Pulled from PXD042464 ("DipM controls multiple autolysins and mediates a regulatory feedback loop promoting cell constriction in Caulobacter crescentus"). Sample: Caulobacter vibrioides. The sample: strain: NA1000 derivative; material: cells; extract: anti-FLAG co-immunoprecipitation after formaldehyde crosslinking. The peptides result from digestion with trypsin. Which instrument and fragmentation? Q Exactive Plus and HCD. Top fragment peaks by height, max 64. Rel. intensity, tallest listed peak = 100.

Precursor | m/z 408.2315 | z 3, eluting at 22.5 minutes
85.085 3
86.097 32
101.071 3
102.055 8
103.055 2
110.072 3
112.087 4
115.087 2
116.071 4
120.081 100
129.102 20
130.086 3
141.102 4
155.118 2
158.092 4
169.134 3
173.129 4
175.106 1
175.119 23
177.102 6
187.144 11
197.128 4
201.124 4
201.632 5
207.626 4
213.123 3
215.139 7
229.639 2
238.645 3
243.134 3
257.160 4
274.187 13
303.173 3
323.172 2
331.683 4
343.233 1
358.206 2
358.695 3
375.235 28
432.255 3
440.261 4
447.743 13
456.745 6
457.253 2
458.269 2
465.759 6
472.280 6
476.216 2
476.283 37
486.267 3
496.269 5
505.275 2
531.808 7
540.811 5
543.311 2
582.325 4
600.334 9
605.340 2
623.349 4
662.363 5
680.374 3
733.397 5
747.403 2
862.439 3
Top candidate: KTLEAGFTTVR
Certainty: 99%
Mods: none
Formula: C54H91N15O17
Calculated mass: 1221.6717 Da
Error: +0.8 ppm
Bonds covered: 8 of 10
Protein: L-lysine/L-arginine carboxypeptidase (CCNA_02754, A0A0H3CAM5)
Location: 125-135
Neutral mass: 1221.673 Da
Residues whose order the peaks leave open: K1-L3
Fragment annotation: 86.097 (imm L/I), 102.055 (imm E), 112.087 (imm R-NH3), 120.081 (imm F), 158.092 (y1-NH3), 173.129 (int TV-CO), 175.119 (y1), 187.144 (int TL-CO), 197.128 (int TL-H2O), 201.124 (int TV), 213.123 (b2-NH3), 215.139 (int TL), 229.639 (y4-H2O 2+), 238.645 (y4 2+), 243.134 (int LE), 257.160 (y2-NH3), 274.187 (y2), 303.173 (y5-H2O 2+), 331.683 (y6-H2O 2+), 343.233 (b3), 358.206 (y3-NH3), 375.235 (y3), 458.269 (y4-H2O), 472.280 (b4), 476.283 (y4), 543.311 (b5), 582.325 (b6-H2O), 600.334 (b6), 605.340 (y5-H2O), 623.349 (y5), 662.363 (y6-H2O), 680.374 (y6), 733.397 (y7-H2O), 747.403 (b7), 862.439 (y8-H2O)